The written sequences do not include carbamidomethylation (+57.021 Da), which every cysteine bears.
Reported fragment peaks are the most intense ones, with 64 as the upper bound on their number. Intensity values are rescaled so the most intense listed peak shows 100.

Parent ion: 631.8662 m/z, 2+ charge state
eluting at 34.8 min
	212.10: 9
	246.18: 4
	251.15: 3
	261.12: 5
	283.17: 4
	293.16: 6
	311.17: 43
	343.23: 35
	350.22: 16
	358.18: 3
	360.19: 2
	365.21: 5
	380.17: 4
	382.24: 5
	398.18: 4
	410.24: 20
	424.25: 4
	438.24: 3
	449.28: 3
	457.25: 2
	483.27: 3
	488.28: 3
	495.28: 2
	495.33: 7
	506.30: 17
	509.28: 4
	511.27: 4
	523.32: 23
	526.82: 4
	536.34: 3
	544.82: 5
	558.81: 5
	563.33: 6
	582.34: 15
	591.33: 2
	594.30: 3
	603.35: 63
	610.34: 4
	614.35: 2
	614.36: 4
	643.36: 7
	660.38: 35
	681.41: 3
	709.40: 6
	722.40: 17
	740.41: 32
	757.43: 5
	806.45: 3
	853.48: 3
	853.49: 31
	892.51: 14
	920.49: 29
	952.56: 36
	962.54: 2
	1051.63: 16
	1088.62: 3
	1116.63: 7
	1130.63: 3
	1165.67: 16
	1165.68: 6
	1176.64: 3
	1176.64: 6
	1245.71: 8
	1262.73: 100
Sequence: PNVVLHPYPVK, 0.99
PTMs: none | Elemental formula: C61H95N15O14 | Calculated mass: 1261.7183 Da | Mass error: -0.4 ppm | Matched intensity: 81% | Bond coverage: 10 of 10 | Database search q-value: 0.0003 | Source protein: YdcF-like family protein (CCNA_02301, A0A0H3C9H1) | Measured neutral mass: 1261.718 Da | Peptide ends: one end was not made by the enzyme | Order not shown by the fragments: none
Ions assigned:
212.10  b(2)
246.18  y(2)
251.15  int LH
261.12  int PY
283.17  a(3)
293.16  b(3)-H2O
311.17  b(3)
343.23  y(3)
350.22  int VLH
358.18  int PYP
382.24  a(4)
410.24  b(4)
449.28  int VVLH
457.25  int PYPV
495.33  a(5)
506.30  y(4)
509.28  b(9)^2+
511.27  int LHPY
523.32  b(5)
558.81  b(10)^2+
603.35  y(5)
643.36  b(6)-NH3
660.38  b(6)
740.41  y(6)
757.43  b(7)
853.49  y(7)
892.51  a(8)
920.49  b(8)
952.56  y(8)
1051.63  y(9)
1088.62  a(10)
1116.63  b(10)
1165.67  y(10)
1262.73  p

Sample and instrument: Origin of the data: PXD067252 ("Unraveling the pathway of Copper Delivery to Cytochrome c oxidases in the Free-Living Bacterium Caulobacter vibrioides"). Sample organism: Caulobacter vibrioides NA1000. Conditions of this sample: strain: NA1000; material: whole cells. Enzyme used for proteolysis: trypsin. The instrument in this experiment was timsTOF Pro.